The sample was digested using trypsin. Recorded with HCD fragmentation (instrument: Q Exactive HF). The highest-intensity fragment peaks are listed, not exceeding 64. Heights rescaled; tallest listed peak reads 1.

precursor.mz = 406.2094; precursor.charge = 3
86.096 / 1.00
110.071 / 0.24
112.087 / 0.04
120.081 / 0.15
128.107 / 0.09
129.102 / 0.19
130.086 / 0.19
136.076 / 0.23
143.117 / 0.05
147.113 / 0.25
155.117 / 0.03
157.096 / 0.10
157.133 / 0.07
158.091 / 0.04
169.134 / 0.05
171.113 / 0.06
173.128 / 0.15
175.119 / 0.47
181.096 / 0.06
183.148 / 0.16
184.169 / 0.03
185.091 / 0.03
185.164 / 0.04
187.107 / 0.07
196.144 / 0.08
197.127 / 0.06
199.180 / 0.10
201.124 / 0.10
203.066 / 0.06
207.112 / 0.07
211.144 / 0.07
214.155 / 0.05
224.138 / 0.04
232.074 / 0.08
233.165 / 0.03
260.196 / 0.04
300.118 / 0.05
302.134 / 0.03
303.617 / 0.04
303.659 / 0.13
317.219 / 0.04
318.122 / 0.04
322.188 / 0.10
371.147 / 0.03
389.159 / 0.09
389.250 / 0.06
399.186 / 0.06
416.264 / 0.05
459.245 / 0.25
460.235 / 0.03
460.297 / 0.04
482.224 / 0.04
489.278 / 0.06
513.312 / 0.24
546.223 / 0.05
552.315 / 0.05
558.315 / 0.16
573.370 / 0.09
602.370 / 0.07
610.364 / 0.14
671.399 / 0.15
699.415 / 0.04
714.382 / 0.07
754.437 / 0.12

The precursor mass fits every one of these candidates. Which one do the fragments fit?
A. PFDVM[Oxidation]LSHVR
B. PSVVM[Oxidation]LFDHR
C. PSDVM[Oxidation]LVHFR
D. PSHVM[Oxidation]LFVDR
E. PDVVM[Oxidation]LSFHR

(C)
How many b and y ions match? 1 for A, 2 for B, 9 for C, 2 for D and 2 for E.

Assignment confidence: 99%
Annotation: y1+ = 175.119, y2+ = 322.188, y3+ = 459.245, y4+ = 558.315, y5+ = 671.399, b2+ = 185.091, b3+ = 300.118, b4+ = 399.186, b5+ = 546.223, y1-NH3+ = 158.091, y6-CH4SO+ = 754.437, b5-CH4SO+ = 482.224, a2+ = 157.096, internal SD = 203.066, internal SDV = 302.134, Imm-L/I = 86.096, Imm-H = 110.071, Imm-R-NH3 = 112.087, Imm-F = 120.081